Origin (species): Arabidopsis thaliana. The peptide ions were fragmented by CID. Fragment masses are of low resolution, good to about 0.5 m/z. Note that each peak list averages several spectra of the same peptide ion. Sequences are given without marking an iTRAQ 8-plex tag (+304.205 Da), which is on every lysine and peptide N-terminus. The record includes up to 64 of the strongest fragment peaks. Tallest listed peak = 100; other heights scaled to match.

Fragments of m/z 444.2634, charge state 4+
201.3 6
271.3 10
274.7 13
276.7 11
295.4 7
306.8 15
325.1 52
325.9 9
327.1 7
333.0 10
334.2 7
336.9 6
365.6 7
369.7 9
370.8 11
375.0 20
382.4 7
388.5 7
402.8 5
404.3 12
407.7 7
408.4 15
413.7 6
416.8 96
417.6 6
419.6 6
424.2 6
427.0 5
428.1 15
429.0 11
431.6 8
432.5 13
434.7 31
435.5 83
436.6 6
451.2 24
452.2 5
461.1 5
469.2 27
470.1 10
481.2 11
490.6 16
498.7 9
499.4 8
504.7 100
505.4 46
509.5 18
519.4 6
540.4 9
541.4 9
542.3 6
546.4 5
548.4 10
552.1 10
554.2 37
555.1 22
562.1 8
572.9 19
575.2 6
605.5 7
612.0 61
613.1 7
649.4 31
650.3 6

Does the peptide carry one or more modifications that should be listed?
The answer is no.

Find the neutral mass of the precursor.
Subtract 1.00728 from the m/z and multiply the result by 4: 1773.024 Da.

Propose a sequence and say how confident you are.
{"VHAPEVAVDTK": "99%"}

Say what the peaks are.
ion	m/z
b2(2+)	271.3
y2(2+)	276.7
b3(2+)	306.8
b1	404.3
y1	451.2
y1 isotope	452.2
b6(2+) or y6(2+)	469.2
b7(2+)	504.7
y2	552.1
b8(2+)	554.2
b9(2+)	612.0